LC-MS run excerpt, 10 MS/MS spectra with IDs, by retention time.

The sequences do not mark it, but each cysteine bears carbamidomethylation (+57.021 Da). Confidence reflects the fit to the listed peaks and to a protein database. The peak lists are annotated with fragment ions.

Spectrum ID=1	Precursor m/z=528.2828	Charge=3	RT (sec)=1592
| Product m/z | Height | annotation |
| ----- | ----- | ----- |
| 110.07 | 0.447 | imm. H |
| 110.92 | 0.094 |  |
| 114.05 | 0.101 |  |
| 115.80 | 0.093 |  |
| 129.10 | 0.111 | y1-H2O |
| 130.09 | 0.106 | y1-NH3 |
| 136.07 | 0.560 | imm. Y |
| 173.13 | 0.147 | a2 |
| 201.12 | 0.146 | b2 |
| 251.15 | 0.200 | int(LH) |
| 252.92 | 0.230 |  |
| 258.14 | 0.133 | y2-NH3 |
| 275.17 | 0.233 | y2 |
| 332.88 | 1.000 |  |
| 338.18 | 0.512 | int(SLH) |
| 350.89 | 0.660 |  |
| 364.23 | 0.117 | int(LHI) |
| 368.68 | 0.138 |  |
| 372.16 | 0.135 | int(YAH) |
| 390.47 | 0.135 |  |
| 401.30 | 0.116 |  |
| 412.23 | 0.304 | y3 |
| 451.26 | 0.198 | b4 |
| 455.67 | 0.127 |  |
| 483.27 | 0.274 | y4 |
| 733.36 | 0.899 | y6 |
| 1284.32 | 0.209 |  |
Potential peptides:
1. LSLHIQSASYAHQK: 0.90
Precursor mass error: +0.1 ppm | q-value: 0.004 | Neutral mass: 1581.827 Da

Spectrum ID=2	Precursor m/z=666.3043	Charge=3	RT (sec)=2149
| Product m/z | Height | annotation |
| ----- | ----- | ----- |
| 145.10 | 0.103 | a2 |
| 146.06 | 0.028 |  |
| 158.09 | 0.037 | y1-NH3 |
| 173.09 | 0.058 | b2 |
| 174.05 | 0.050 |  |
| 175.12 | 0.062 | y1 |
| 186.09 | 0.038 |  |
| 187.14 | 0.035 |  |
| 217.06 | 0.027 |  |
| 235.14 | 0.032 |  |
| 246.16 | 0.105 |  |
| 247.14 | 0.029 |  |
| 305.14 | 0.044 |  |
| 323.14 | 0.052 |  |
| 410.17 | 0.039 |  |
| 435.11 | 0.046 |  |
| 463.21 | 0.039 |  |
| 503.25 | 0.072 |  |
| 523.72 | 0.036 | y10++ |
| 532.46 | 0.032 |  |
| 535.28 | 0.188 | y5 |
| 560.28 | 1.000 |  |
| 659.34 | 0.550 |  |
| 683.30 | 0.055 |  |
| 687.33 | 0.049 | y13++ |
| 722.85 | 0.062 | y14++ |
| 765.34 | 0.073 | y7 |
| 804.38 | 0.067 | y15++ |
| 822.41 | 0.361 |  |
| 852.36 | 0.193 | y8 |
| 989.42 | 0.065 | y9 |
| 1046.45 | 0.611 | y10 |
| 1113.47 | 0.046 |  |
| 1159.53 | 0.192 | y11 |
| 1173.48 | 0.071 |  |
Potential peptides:
1. ATGCYATIIGHSDDGTTTR: 0.99
Precursor mass error: -2.3 ppm | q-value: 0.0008 | Neutral mass: 1995.891 Da

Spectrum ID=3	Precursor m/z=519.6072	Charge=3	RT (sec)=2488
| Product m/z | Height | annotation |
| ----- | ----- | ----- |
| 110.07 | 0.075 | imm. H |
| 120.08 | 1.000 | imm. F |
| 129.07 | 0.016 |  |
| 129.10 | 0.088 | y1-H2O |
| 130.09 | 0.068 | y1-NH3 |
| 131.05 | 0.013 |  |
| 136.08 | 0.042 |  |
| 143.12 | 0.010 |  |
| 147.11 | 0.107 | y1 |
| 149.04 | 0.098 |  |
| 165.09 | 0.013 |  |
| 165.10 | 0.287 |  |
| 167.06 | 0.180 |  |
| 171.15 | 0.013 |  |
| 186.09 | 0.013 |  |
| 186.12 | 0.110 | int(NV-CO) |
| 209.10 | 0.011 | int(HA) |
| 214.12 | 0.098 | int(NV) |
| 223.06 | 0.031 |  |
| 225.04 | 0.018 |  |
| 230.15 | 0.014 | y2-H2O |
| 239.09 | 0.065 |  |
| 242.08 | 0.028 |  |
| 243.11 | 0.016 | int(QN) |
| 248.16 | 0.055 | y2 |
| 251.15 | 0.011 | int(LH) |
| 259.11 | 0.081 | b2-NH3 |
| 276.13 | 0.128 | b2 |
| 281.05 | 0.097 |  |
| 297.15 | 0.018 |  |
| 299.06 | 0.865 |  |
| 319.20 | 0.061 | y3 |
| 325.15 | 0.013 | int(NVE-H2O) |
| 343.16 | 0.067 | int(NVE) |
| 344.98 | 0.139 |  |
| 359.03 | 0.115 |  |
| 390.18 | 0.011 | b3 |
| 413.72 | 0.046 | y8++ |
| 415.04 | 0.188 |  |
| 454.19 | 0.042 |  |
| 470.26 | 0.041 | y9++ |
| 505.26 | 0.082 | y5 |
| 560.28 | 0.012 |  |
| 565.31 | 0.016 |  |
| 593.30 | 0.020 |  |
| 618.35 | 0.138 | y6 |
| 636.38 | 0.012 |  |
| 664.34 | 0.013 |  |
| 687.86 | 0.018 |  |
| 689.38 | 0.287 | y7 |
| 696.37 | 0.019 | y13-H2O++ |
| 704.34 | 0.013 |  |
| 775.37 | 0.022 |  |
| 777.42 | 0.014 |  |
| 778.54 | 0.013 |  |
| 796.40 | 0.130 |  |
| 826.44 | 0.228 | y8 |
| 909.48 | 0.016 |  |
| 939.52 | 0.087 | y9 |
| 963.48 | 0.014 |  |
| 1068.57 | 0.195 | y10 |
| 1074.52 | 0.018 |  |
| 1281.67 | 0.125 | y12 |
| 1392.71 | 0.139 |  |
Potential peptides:
1. FQNVELHALGEATK: 0.99
Precursor mass error: +0.2 ppm | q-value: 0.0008 | Neutral mass: 1555.800 Da

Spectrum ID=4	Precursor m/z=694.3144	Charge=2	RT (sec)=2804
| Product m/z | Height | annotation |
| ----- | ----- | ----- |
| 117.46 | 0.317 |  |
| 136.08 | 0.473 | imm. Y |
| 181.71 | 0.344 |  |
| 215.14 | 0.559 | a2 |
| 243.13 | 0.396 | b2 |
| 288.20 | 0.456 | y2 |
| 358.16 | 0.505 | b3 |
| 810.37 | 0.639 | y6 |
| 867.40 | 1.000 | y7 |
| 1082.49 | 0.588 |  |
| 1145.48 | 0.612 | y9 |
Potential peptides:
1. LEDYGPYM(ox)DLR: 0.99
Precursor mass error: +1.2 ppm | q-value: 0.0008 | Neutral mass: 1386.614 Da

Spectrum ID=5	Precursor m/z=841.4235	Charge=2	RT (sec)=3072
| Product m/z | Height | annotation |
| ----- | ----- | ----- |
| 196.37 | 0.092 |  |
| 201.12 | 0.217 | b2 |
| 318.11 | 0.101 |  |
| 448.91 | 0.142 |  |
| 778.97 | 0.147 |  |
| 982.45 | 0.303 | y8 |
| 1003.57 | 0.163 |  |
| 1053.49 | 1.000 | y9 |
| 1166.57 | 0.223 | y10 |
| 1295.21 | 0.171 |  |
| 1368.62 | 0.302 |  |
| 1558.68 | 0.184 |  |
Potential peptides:
1. VTISDIATNEQTYAR: 0.90
Precursor mass error: +0.3 ppm | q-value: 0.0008 | Neutral mass: 1680.832 Da

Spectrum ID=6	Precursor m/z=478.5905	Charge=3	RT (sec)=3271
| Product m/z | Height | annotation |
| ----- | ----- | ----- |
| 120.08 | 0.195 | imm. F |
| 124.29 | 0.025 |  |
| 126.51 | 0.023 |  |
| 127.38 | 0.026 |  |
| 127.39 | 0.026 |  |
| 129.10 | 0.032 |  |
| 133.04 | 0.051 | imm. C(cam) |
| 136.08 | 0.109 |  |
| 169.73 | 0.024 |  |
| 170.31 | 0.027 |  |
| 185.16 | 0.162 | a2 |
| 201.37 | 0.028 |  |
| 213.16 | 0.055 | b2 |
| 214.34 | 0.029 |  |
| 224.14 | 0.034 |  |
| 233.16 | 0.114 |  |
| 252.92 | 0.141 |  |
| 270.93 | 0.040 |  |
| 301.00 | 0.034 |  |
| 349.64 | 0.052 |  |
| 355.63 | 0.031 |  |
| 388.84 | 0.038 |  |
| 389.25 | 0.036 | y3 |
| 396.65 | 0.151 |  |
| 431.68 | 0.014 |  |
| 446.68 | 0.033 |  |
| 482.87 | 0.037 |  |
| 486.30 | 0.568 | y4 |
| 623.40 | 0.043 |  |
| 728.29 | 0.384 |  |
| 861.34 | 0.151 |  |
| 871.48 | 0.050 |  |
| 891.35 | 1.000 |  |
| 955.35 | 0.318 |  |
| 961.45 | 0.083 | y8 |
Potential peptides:
1. LVFISNNCPTIR: 0.90
Precursor mass error: +0.0 ppm | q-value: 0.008 | Neutral mass: 1432.750 Da

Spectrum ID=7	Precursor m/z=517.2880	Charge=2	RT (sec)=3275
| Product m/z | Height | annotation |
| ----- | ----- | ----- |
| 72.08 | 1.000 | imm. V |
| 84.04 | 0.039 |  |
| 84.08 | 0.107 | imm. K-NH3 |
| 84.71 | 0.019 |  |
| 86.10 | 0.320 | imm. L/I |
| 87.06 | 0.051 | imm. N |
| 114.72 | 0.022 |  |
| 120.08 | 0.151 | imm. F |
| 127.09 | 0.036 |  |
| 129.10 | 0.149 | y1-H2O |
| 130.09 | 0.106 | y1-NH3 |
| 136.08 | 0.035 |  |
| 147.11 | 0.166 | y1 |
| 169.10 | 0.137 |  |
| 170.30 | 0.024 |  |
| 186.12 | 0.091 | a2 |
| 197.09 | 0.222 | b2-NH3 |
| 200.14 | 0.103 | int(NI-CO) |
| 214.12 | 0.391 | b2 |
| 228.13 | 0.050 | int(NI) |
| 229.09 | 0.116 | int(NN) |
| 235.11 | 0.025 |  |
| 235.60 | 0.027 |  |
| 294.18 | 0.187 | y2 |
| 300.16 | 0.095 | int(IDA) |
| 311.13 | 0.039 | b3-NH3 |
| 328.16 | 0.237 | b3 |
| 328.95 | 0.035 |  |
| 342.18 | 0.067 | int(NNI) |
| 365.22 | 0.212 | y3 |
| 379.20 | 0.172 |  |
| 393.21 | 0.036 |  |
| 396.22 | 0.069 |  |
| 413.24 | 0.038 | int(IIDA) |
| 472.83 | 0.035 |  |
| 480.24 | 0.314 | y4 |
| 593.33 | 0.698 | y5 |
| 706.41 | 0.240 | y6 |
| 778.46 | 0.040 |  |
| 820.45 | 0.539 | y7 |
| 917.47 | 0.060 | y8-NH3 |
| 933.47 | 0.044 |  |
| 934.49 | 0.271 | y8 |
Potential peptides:
1. VNNIIDAFK: 0.99
Precursor mass error: +1.0 ppm | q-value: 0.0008 | Neutral mass: 1032.561 Da

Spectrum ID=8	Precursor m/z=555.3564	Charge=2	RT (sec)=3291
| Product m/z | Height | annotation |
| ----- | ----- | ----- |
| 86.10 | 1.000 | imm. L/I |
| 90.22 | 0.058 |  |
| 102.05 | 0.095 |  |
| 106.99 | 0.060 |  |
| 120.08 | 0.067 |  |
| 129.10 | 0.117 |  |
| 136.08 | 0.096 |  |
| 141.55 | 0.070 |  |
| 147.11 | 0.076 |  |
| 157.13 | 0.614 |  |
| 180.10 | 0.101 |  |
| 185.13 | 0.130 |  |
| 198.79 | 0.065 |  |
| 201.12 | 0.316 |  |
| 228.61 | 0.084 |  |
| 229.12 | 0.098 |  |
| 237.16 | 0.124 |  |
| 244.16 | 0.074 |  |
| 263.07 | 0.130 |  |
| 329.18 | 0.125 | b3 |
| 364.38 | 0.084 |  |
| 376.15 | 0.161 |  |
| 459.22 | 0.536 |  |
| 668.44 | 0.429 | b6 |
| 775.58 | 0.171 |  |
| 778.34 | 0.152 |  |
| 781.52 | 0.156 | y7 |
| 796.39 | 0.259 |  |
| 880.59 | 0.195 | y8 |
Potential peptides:
1. TQVIILAPVR: 0.90
Precursor mass error: +1.3 ppm | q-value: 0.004 | Neutral mass: 1108.698 Da

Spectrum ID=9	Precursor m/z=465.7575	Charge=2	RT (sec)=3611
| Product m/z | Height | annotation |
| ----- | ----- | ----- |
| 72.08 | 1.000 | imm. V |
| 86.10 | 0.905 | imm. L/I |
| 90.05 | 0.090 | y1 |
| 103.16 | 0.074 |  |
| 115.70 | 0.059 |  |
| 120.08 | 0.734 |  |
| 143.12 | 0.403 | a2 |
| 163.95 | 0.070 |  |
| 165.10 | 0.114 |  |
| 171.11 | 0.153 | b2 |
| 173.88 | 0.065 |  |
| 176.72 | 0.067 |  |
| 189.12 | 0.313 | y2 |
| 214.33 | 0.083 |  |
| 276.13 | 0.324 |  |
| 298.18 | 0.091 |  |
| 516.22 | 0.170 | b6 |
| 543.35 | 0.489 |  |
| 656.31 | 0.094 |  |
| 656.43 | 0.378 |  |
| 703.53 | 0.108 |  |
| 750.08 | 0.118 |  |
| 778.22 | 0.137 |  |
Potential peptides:
1. AVGGACILVA: 0.90
Precursor mass error: +0.0 ppm | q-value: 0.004 | Neutral mass: 929.500 Da

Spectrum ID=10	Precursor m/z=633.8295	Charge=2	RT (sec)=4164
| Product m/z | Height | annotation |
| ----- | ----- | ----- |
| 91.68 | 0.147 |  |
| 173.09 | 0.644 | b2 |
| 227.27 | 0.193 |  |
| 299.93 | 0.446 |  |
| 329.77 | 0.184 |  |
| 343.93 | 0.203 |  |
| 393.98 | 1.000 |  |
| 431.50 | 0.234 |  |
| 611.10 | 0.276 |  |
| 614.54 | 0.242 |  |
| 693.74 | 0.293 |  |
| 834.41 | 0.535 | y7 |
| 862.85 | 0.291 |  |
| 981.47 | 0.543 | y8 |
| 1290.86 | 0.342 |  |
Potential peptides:
1. TALFCLSDIAR: 0.90
Precursor mass error: +0.5 ppm | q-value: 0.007 | Neutral mass: 1265.644 Da

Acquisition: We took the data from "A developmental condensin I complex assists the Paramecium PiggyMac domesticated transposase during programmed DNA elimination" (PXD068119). This sample is of Paramecium tetraurelia origin. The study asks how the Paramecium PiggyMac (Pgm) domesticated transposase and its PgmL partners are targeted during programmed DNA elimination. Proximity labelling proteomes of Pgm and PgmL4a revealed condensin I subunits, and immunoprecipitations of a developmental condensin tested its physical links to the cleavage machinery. Enzyme used for proteolysis: trypsin. Spectrometer: timsTOF Pro 2.